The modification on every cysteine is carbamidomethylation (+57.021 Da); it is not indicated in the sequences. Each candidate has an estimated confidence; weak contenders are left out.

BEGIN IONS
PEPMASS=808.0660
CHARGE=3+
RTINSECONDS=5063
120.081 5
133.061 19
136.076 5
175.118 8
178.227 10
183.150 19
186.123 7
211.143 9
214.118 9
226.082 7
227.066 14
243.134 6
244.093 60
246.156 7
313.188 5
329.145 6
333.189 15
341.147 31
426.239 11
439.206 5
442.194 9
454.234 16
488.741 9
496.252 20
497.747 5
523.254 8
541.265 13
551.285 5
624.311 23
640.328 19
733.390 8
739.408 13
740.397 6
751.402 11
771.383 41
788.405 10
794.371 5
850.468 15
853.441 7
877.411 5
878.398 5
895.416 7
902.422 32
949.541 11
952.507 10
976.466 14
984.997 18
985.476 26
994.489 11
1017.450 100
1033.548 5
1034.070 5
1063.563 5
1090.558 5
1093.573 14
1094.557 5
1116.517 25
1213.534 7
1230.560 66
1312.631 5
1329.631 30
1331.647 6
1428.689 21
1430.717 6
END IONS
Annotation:
imm F: 120.08
imm Y: 136.08
y1+: 175.12
int(PI-CO): 183.15
int(VN-CO): 186.12
int(PI): 211.14
int(VN): 214.12
b2-H2O+: 226.08
b2-NH3+: 227.07
b2+: 244.09
y2+: 246.16
int(VVN): 313.19
int(NVD): 329.15
y3+: 333.19
b3+: 341.15
a4+: 426.24
int(PNET): 442.19
b4+: 454.23
y4+: 496.25
int(PNETV): 541.27
b5+: 551.29
y5+: 624.31
int(PNETVV): 640.33
y6+: 771.38
b7+: 794.37
b8-H2O+: 877.41
b8-NH3+: 878.40
b8+: 895.42
y7+: 902.42
b9-H2O+: 976.47
b9+: 994.49
y8+: 1017.45
y9+: 1116.52
y10-NH3+: 1213.53
y10+: 1230.56
y11+: 1329.63
y12+: 1428.69
Peptide candidates:
- DQPIPNETVVVNVDMFQYSAR, probability 99%
Mods: none | Calculated mass: 2421.1635 Da | Precursor mass error: +5.2 ppm | Share of listed intensity explained: 73% | Neutral mass: 2421.176 Da | Order taken from the database: D1-Q2, N6-E7

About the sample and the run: Enzyme: trypsin. Run on Orbitrap Fusion Lumos, fragmented with HCD.